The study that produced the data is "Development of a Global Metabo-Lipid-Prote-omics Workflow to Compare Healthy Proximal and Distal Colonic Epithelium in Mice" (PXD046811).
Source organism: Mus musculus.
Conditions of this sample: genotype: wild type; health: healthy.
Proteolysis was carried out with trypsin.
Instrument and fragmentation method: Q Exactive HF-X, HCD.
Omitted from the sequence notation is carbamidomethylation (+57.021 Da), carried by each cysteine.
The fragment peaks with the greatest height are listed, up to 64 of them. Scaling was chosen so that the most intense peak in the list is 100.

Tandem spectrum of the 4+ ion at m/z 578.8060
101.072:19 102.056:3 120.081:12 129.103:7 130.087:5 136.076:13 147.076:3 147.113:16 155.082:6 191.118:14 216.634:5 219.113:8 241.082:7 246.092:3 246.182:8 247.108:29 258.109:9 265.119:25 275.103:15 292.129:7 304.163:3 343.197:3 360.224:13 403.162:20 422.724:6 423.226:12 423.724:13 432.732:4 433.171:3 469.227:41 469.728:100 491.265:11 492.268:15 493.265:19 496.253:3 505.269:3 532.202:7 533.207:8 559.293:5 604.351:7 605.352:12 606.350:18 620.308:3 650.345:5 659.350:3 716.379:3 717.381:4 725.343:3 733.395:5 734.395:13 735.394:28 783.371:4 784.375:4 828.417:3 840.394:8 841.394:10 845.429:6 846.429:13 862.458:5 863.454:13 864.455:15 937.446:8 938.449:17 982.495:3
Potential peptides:
1) VVRVPGHEDQVTISGLEPDHK (0.90)
Mods: none
Calculated monoisotopic mass: 2311.1921 Da
Error: +1.2 ppm
Backbone bonds with an ion: 5 of 20
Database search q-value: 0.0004
Observed mass: 2311.195 Da
Order not shown by the fragments: V1-V4, P5-Q10, V11-T12, I13-E17, P18-H20
Annotation:
| m/z | ion |
|---|---|
| 147.113 | y1 |
| 496.253 | y4 |
| 620.308 | y17+++ |
| 559.293 | b10++ |
| 659.350 | b12++ |
| 129.103 | y1-H2O |
| 130.087 | y1-NH3 |
| 650.345 | b12-H2O++ |
| 101.072 | imm(Q) |
| 102.056 | imm(E) |
Probably mixed in: EYQELMNVK (2+), giving y2 246.182, y3 360.224, y4 491.265, y5 604.351, y6 733.395